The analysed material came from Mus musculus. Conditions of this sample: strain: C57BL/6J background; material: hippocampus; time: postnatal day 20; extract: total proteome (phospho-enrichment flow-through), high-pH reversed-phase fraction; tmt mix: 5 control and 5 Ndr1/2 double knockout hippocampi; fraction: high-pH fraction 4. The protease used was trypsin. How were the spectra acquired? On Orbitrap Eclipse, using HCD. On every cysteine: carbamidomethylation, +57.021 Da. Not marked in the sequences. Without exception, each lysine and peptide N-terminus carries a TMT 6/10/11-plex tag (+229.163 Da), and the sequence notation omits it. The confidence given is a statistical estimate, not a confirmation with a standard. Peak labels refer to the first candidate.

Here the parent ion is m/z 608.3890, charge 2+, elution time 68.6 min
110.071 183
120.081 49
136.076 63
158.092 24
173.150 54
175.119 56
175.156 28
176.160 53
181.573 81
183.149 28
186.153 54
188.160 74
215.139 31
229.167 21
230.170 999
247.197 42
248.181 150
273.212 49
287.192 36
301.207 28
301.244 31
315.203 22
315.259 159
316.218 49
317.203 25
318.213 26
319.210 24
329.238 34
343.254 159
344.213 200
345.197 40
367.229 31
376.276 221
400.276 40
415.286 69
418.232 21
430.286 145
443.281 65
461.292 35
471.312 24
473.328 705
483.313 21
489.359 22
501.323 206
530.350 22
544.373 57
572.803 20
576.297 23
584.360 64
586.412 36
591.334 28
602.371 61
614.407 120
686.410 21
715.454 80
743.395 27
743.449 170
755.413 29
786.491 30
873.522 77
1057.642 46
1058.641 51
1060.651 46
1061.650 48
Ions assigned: 376.276 = y(1); 473.328 = y(2); 602.371 = y(3); 715.454 = y(4); 786.491 = y(5); 873.522 = y(6); 343.254 = b(1); 430.286 = b(2); 501.323 = b(3); 614.407 = b(4); 743.449 = b(5); 584.360 = y(3)-H2O; 483.313 = b(3)-H2O; 315.259 = a(1); 586.412 = a(4); 230.170 = intact tag
Possible identities: {"ISAIEPK": 0.99}
PTMs: only the fixed ones; Chemical formula: C50[13C]8H100N10[15N]2O15; Intensity explained: 59%; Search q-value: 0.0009; Taxon: Mus musculus; Neutral mass: 1214.763 Da; Order not fixed by the main ion series: none